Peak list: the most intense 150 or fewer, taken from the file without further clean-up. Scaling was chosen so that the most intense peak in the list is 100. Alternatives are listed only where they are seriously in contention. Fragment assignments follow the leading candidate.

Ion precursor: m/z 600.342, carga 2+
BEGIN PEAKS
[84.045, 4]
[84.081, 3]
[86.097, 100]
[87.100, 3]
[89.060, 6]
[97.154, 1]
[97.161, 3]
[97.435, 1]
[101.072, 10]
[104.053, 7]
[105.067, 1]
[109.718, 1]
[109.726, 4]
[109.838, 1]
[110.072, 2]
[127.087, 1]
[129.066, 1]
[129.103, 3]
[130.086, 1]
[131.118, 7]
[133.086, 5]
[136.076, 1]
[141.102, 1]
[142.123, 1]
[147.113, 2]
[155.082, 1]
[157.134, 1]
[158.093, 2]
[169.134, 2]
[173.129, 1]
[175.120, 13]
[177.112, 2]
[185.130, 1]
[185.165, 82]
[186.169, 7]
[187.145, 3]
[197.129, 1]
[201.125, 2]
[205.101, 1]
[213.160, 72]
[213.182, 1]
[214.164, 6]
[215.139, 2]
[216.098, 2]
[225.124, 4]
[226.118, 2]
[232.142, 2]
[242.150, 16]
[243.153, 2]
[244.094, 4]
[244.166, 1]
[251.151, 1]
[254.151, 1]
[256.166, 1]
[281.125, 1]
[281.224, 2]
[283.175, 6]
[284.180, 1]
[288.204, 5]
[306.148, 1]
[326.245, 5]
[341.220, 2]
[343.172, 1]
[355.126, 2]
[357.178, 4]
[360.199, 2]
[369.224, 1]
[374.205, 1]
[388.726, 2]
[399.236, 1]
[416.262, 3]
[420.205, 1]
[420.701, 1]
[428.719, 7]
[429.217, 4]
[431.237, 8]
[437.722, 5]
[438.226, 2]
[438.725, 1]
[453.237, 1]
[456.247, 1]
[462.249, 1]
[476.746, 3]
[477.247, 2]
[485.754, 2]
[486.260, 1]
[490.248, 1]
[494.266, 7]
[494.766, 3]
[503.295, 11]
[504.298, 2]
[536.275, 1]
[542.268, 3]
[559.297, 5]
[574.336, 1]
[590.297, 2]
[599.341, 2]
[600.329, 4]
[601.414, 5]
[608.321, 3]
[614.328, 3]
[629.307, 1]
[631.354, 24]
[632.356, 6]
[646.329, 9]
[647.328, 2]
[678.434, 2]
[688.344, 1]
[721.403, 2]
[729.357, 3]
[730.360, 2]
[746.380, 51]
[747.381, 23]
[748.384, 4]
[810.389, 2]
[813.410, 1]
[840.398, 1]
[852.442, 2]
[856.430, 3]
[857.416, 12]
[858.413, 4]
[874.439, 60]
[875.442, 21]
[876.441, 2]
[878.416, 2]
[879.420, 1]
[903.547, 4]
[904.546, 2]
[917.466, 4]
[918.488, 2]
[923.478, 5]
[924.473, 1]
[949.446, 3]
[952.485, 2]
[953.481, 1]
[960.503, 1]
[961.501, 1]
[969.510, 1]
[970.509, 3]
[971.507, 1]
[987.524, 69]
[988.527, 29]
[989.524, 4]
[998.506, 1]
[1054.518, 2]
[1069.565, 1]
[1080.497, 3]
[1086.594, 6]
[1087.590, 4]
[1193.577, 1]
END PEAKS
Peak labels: 175.120 y1, 288.204 y2, 416.262 y3, 503.295 y4, 631.354 y5, 746.380 y6, 874.439 y7, 437.722 y7(2+), 987.524 y8, 494.266 y8(2+), 1086.594 y9, 213.160 b2, 326.245 b3, 158.093 y1-17, 399.236 y3-17, 614.328 y5-17, 729.357 y6-17, 856.430 y7-18, 857.416 y7-17, 428.719 y7-18(2+), 969.510 y8-18, 485.754 y8-17(2+), 1069.565 y9-17, 185.165 a2, 216.098 internal QS, 242.150 internal IQ, 244.094 internal QD, 341.220 internal VIQ, 357.178 internal IQD, 456.247 internal VIQD, 84.045 immonium Q-17, 86.097 immonium L/I, 101.072 immonium Q, 87.100 immonium L/I M+1, 186.169 a2 M+1, 214.164 b2 M+1, 243.153 internal IQ M+1, 429.217 y7-18(2+) M+1, 438.226 y7(2+) M+1, 438.725 y7(2+) M+2, 486.260 y8-17(2+) M+1, 494.766 y8(2+) M+1, 504.298 y4 M+1, 632.356 y5 M+1, 730.360 y6-17 M+1, 747.381 y6 M+1, 748.384 y6 M+2, 858.413 y7-17 M+1, 875.442 y7 M+1, 876.441 y7 M+2, 988.527 y8 M+1, 989.524 y8 M+2, 1087.590 y9 M+1
Proposed peptide: IVIQDQSQIR
Assignment confidence: 99%
Chemical formula: C51H90N16O17 | Explained intensity: 77% | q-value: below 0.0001 | Protein match: Zinc finger CW-type PWWP domain protein 1 (Zcwpw1, Q6IR42) | Taxon: Mus musculus | Measured neutral mass: 1198.669 Da | Residues the ladder does not order: none

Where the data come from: The sample material stems from Mus musculus. The proteins were cleaved with trypsin. Spectra were recorded on Q Exactive Plus using HCD fragmentation.